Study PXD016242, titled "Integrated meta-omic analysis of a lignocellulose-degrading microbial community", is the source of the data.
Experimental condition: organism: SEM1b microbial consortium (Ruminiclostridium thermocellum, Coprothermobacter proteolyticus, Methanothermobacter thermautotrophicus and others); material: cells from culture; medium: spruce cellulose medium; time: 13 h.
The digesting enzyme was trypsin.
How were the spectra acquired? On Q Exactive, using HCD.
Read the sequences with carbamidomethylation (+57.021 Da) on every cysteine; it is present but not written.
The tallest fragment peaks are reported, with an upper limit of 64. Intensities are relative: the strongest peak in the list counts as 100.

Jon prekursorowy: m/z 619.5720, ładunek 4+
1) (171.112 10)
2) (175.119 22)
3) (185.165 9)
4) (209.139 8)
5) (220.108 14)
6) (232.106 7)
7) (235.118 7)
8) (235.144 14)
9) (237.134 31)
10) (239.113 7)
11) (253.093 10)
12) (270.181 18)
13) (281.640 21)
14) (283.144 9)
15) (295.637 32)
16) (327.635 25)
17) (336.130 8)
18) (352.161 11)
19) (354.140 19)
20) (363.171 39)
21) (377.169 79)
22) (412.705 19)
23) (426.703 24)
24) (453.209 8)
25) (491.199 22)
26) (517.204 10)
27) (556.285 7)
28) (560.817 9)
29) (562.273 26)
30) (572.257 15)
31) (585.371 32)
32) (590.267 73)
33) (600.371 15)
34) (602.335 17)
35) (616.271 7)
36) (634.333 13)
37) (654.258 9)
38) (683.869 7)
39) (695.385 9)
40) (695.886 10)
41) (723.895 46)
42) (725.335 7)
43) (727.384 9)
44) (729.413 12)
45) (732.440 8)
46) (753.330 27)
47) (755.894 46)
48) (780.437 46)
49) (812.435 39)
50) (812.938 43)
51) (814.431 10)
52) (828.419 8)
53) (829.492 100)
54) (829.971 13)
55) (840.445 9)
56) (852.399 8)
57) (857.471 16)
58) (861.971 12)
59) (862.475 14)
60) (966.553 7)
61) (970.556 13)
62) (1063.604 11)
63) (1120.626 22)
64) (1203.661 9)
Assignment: VHDTHYVLGSVM(ox)GPHPFPTIVR, 0.99
PTMs: oxidation on M12
Precursor mass error: +2.4 ppm
Matched intensity: 79%
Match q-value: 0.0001
Precursor neutral mass: 2474.259 Da
Ions assigned: y1 (175.12), y5 (585.37), y6 (732.44), y7 (829.49), y8 (966.55), y9 (1063.60), y10 (1120.63), y10(2+) (560.82), y11(2+) (634.33), y12(2+) (683.87), y13(2+) (727.38), y14(2+) (755.89), y15(2+) (812.44), y16(2+) (861.97), b2 (237.13), b3 (352.16), b4 (453.21), b5 (590.27), b5(2+) (295.64), b6 (753.33), b6(2+) (377.17), b7 (852.40), b7(2+) (426.70), y11-CH4SO (1203.66), y11-CH4SO(2+) (602.34), y13-CH4SO(2+) (695.39), y14-CH4SO(2+) (723.90), y15-CH4SO(2+) (780.44), y16-CH4SO(2+) (829.97), b5-H2O (572.26), a2 (209.14), a5 (562.27), a6 (725.34), int. LG (171.11), int. PH (235.12), int. TH (239.11), int. HD (253.09), int. VLG (270.18), int. HDT-H2O (336.13), int. HDT (354.14), int. HDTH (491.20), int. DTHY (517.20), y13-CH4SO(2+) isotope (695.89), y15(2+) isotope (812.94), y16(2+) isotope (862.48)